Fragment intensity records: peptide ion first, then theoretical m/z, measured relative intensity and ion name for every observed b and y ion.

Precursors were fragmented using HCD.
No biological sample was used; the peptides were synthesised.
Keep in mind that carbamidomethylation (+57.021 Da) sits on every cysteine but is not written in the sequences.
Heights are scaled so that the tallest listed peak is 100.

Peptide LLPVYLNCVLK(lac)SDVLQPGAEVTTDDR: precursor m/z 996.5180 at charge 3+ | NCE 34
```text
175.12 <18> <y1>
227.18 <7> <b2>
290.15 <18> <y2>
324.23 <3> <b3>
405.17 <1> <y3>
423.30 <2> <b4>
506.22 <3> <y4>
530.75 <10> <y10^2+>
586.36 <6> <b5>
607.27 <9> <y5>
699.44 <3> <b6>
706.34 <9> <y6>
813.49 <1> <b7>
835.38 <7> <y7>
906.42 <5> <y8>
963.44 <11> <y9>
1060.49 <100> <y10>
1088.03 <3> <y19^2+>
1188.55 <10> <y11>
1301.63 <10> <y12>
1602.76 <2> <y15>
```

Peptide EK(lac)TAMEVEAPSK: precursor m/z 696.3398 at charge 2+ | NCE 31
```text
147.11 <100> <y1>
234.14 <1> <y2>
330.17 <8> <b2>
331.20 <20> <y3>
402.23 <6> <y4>
431.20 <3> <b7^2+>
531.28 <1> <y5>
630.35 <3> <y6>
633.29 <1> <b5>
759.39 <3> <y7>
890.43 <4> <y8>
961.47 <6> <y9>
990.44 <1> <b8>
1062.51 <10> <y10>
```

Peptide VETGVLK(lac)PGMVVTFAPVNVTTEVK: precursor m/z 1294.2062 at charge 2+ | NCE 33
```text
147.11 <10> <y1>
229.12 <12> <b2>
246.18 <7> <y2>
330.17 <21> <b3>
375.22 <6> <y3>
387.19 <27> <b4>
476.27 <5> <y4>
486.26 <24> <b5>
577.32 <22> <y5>
599.34 <16> <b6>
676.39 <9> <y6>
790.43 <22> <y7>
799.46 <17> <b7>
986.55 <100> <y9>
1057.59 <43> <y10>
1204.66 <12> <y11>
1305.70 <34> <y12>
1404.77 <26> <y13>
1503.84 <12> <y14>
1691.90 <6> <y16>
1788.96 <90> <y17>
1989.07 <4> <y18>
```

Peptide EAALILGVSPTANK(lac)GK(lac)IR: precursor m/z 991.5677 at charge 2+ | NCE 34
```text
175.12 <46> <y1>
201.09 <10> <b2>
272.12 <56> <b3>
288.20 <6> <y2>
385.21 <50> <b4>
498.29 <17> <b5>
545.34 <13> <y4>
564.82 <4> <y9^2+>
611.38 <3> <b6>
668.40 <4> <b7>
745.46 <3> <y5>
859.50 <8> <y6>
930.54 <4> <y7>
1031.58 <5> <y8>
1128.64 <78> <y9>
1215.67 <100> <y10>
1314.74 <26> <y11>
1371.76 <97> <y12>
1484.84 <56> <y13>
1597.93 <15> <y14>
```

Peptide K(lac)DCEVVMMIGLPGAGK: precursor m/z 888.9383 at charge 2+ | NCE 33
```text
147.11 <4> <y1>
204.13 <6> <y2>
275.17 <4> <y3>
316.15 <18> <b2>
332.19 <6> <y4>
429.25 <100> <y5>
476.18 <3> <b3>
542.33 <5> <y6>
599.35 <20> <y7>
712.44 <10> <y8>
843.48 <16> <y9>
974.52 <16> <y10>
1073.58 <15> <y11>
1172.65 <4> <y12>
1301.70 <2> <y13>
```

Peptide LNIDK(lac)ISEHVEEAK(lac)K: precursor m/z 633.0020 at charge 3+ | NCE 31
```text
147.11 <29> <y1>
228.13 <100> <b2>
341.22 <7> <b3>
347.23 <13> <y2>
418.27 <14> <y3>
456.74 <2> <y7^2+>
547.31 <4> <y4>
561.79 <1> <b9^2+>
564.78 <13> <y9^2+>
611.33 <11> <b10^2+>
621.32 <15> <y10^2+>
676.35 <23> <y5>
721.38 <24> <y11^2+>
740.37 <36> <b12^2+>
769.45 <2> <b6>
775.42 <12> <y6>
778.89 <76> <y12^2+>
835.44 <43> <y13^2+>
875.95 <1> <b14^2+>
892.46 <13> <y14^2+>
912.48 <6> <y7>
1041.52 <4> <y8>
1128.55 <27> <y9>
1241.64 <10> <y10>
1556.78 <1> <y12>
```

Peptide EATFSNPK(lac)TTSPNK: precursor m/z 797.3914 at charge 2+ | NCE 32
```text
147.11 <5> <y1>
201.09 <19> <b2>
261.16 <4> <y2>
302.13 <19> <b3>
358.21 <38> <y3>
424.23 <5> <y7^2+>
445.24 <25> <y4>
449.20 <1> <b4>
472.76 <23> <y8^2+>
536.24 <3> <b5>
546.29 <24> <y5>
647.34 <15> <y6>
650.28 <4> <b6>
697.35 <1> <y12^2+>
847.45 <7> <y7>
944.50 <100> <y8>
947.45 <1> <b8>
1048.49 <1> <b9>
1058.55 <25> <y9>
1145.58 <39> <y10>
1292.65 <13> <y11>
```

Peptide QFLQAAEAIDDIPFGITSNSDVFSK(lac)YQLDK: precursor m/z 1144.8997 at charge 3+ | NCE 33
```text
147.11 <95> <y1>
262.14 <48> <y2>
276.13 <100> <b2>
503.28 <38> <y4>
659.35 <47> <b6>
666.35 <72> <y5>
859.43 <43> <b8>
866.46 <64> <y6>
953.49 <76> <y7>
1100.56 <78> <y8>
1202.57 <56> <b11>
1602.76 <47> <y13>
```

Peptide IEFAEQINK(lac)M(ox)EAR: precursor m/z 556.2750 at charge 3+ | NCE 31
```text
175.12 <41> <y1>
243.13 <100> <b2>
246.16 <42> <y2>
361.68 <13> <y5^2+>
375.20 <25> <y3>
390.20 <20> <b3>
418.70 <7> <y6^2+>
461.24 <14> <b4>
475.24 <15> <y7^2+>
522.23 <42> <y4>
590.28 <35> <b5>
646.81 <1> <b10^2+>
711.33 <2> <b11^2+>
718.34 <19> <b6>
722.35 <31> <y5>
831.42 <2> <b7>
836.39 <55> <y6>
945.47 <1> <b8>
949.48 <14> <y7>
1077.54 <7> <y8>
1206.58 <1> <y9>
1277.62 <1> <y10>
```

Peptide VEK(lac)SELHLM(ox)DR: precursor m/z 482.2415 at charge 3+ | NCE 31
```text
175.12 <100> <y1>
229.12 <60> <b2>
290.15 <18> <y2>
344.17 <52> <y5^2+>
400.71 <17> <y6^2+>
437.18 <47> <y3>
448.23 <8> <b7^2+>
508.75 <82> <y8^2+>
516.27 <3> <b4>
550.27 <56> <y4>
608.80 <68> <y9^2+>
635.80 <5> <b10^2+>
673.32 <25> <y10^2+>
687.32 <40> <y5>
800.41 <17> <y6>
929.45 <6> <y7>
1016.48 <13> <y8>
```

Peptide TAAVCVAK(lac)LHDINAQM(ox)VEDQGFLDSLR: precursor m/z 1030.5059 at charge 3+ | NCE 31
```text
173.09 <44> <b2>
175.12 <34> <y1>
244.13 <100> <b3>
288.20 <11> <y2>
343.20 <24> <b4>
375.24 <32> <y3>
404.22 <5> <y7^2+>
468.25 <5> <y8^2+>
490.26 <11> <y4>
603.35 <20> <y5>
713.34 <22> <y12^2+>
750.41 <5> <y6>
777.37 <10> <y13^2+>
807.44 <48> <y7>
926.45 <1> <y16^2+>
935.49 <20> <y8>
1050.52 <22> <y9>
1078.01 <4> <b19^2+>
1123.59 <1> <b10>
1142.04 <12> <b20^2+>
1179.56 <33> <y10>
1209.09 <4> <y20^2+>
1244.61 <30> <y21^2+>
1278.63 <37> <y11>
1294.14 <15> <y22^2+>
1425.67 <13> <y12>
1465.75 <2> <b13>
1553.73 <6> <y13>
1624.76 <2> <y14>
1811.88 <3> <b16>
1910.95 <1> <b17>
```

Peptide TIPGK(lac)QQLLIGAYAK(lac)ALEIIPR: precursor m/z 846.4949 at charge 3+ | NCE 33
```text
175.12 <22> <y1>
215.14 <16> <b2>
272.17 <100> <y2>
312.19 <1> <b3>
385.26 <48> <y3>
413.23 <2> <b7^2+>
469.77 <5> <b8^2+>
498.34 <40> <y4>
506.31 <2> <y8^2+>
526.31 <5> <b9^2+>
541.83 <1> <y9^2+>
569.33 <2> <b5>
582.85 <2> <b10^2+>
611.36 <6> <b11^2+>
627.38 <57> <y5>
646.88 <3> <b12^2+>
697.39 <3> <b6>
728.41 <1> <b13^2+>
740.47 <64> <y6>
811.50 <87> <y7>
825.45 <10> <b7>
863.99 <1> <b15^2+>
899.51 <1> <b16^2+>
938.53 <16> <b8>
1011.62 <56> <y8>
1051.61 <16> <b9>
1082.66 <51> <y9>
1162.17 <1> <y20^2+>
1164.70 <7> <b10>
1221.72 <3> <b11>
1245.72 <28> <y10>
1292.76 <6> <b12>
1316.76 <8> <y11>
1373.78 <37> <y12>
1455.82 <3> <b13>
1486.86 <13> <y13>
1526.86 <5> <b14>
1599.95 <4> <y14>
1713.03 <1> <y15>
1841.09 <1> <y16>
```